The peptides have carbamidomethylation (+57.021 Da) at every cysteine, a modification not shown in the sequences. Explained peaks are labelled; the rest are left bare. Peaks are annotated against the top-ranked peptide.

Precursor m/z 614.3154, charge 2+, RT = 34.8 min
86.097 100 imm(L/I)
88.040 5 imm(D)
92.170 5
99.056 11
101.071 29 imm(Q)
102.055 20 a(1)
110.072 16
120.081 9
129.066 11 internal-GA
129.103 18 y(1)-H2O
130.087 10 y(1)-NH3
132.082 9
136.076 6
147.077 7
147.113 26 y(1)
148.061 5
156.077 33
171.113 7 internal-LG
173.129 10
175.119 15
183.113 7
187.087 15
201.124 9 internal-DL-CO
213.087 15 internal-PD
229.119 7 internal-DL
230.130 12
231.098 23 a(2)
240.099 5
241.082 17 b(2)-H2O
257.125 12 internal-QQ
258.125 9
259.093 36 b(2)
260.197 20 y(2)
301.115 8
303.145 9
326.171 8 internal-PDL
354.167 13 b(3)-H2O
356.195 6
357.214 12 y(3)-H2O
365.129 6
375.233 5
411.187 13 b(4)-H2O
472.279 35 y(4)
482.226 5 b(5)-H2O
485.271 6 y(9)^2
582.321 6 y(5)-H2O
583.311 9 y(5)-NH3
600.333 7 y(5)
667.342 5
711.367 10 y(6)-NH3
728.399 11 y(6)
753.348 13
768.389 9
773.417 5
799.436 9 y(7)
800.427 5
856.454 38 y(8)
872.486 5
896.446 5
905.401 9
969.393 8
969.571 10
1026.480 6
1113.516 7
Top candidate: EELGAQQPDLK - high, 99%
Mass error: +1.6 ppm; Organism: Mus musculus

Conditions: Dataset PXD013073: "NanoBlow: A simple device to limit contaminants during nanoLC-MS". The sample under study is from Mus musculus. The sample: material: brain tryptic digest; dose: 100 ng peptide injected. For digestion, trypsin was used. Instrument used: Q Exactive. Fragmentation used: HCD.